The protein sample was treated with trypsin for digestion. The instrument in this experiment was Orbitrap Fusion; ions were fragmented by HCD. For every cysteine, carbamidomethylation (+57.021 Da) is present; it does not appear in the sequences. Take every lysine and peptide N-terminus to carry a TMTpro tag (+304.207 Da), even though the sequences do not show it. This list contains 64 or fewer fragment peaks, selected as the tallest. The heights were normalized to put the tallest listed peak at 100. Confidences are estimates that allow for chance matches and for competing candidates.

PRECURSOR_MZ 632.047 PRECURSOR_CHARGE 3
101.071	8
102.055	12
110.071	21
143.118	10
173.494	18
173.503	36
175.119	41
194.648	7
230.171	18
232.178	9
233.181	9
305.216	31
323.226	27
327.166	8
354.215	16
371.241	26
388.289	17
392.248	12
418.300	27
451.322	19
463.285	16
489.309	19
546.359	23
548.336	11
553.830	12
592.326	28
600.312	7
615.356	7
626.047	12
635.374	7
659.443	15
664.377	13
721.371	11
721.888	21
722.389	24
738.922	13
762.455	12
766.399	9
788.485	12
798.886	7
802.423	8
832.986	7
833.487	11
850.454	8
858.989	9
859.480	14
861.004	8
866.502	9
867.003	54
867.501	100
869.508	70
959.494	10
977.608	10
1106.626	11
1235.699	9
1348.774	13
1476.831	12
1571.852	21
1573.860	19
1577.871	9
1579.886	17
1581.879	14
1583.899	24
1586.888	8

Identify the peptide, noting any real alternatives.
LQIEESSKPVR (very strong, 99%)

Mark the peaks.
175.119 (y1), 305.216 (whole tag), 418.300 (b1), 371.241 (y3), 546.359 (b2), 489.309 (y6++), 354.215 (y3-NH3), 659.443 (b3), 1348.774 (y9), 738.922 (y10++), 762.455 (b8++), 1476.831 (y10), 626.047 (precursor-H2O+++), 102.055 (E immonium), 553.830 (y7++), 788.485 (b4), 977.608 (y6), 1235.699 (y8), 101.071 (Q immonium)

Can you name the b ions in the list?
b1, b2, b3, b4 and b8.

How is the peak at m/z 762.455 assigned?
The peak at m/z 762.455 belongs to b8++, i.e. the first 8 residues (LQIEESSK), charge 2+.

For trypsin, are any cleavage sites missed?
The peptide contains none.

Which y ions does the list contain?
y1, y3, y6, y7, y8, y9 and y10.